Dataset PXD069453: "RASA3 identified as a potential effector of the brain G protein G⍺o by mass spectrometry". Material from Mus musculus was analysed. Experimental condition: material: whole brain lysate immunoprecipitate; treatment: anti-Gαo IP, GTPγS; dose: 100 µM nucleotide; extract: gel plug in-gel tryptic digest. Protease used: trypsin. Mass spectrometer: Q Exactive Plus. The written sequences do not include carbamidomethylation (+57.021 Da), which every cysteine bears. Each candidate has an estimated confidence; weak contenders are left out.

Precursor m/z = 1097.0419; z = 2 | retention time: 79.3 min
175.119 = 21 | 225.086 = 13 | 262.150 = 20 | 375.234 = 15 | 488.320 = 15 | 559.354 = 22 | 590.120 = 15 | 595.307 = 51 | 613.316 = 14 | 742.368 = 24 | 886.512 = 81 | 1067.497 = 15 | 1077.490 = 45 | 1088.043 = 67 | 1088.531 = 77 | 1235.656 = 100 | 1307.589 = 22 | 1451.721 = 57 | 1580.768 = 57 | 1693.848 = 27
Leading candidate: [Acetyl]-EAEKLESEHPDQAQAILSR
Probability: 85%
Elemental formula: C92H149N27O35
Theoretical neutral mass: 2192.0709 Da
Cleavages seen: 10 of 18
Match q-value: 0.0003
Species: Mus musculus
Order not shown by the fragments: E1-K4, S7-E8, H9-D11, Q12-Q14
Fragment matches:
175.119 = 21 [y(1)] | 225.086 = 13 [b(2)-H2O] | 262.150 = 20 [y(2)] | 375.234 = 15 [y(3)] | 488.320 = 15 [y(4)] | 559.354 = 22 [y(5)] | 590.120 = 15 [none] | 595.307 = 51 [b(5)-H2O] | 613.316 = 14 [b(5)] | 742.368 = 24 [b(6)] | 886.512 = 81 [y(8)] | 1067.497 = 15 [none] | 1077.490 = 45 [b(9)-H2O] | 1088.043 = 67 [p-H2O++] | 1088.531 = 77 [p-NH3++] | 1235.656 = 100 [y(11)] | 1307.589 = 22 [b(11)] | 1451.721 = 57 [y(13)] | 1580.768 = 57 [y(14)] | 1693.848 = 27 [y(15)]